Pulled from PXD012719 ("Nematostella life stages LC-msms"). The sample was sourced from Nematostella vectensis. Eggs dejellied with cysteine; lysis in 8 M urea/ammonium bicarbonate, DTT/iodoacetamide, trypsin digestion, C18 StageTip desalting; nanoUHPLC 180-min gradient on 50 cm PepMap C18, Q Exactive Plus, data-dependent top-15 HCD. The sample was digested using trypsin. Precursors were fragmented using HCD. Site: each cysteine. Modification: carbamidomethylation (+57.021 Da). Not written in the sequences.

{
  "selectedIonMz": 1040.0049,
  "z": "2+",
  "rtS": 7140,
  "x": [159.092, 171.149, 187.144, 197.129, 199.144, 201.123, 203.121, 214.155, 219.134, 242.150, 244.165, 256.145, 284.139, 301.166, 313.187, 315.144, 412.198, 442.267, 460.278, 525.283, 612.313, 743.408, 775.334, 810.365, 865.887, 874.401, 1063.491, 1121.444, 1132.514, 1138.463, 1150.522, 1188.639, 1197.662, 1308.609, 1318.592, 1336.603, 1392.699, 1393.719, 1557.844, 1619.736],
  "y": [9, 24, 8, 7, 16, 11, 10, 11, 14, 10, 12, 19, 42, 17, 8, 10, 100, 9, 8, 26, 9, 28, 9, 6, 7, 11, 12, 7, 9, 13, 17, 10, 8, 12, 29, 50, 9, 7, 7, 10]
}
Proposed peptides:
- VVNGDNAQQHSWPWQISL 90%
Modified residues: none | Formula: C93H135N27O28 | Calculated monoisotopic mass: 2077.9970 Da | Precursor error: -0.8 ppm | Matched intensity: 80% | Bonds covered: 8 of 17 | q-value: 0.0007 | Protein: Peptidase S1 domain-containing protein (NEMVEDRAFT_v1g105779, A7S5Y0) | Peptide ends: one end was not made by the enzyme
Labelled peaks: [(159.092, "imm W"), (171.149, "a2"), (199.144, "b2"), (201.123, "y2-H2O"), (214.155, "int(QI-CO)"), (219.134, "y2"), (242.150, "int(QI)"), (256.145, "int(WP-CO)"), (284.139, "int(WP)"), (313.187, "b3"), (315.144, "int(WQ)"), (412.198, "int(PWQ)"), (442.267, "y4-H2O"), (460.278, "y4"), (525.283, "int(PWQI)"), (612.313, "int(PWQIS)"), (743.408, "y6"), (810.365, "b14 2+"), (865.887, "b15-NH3 2+"), (874.401, "b15 2+"), (1063.491, "b10"), (1132.514, "b11-H2O"), (1150.522, "b11"), (1308.609, "a12"), (1318.592, "b12-H2O"), (1336.603, "b12"), (1619.736, "b14")]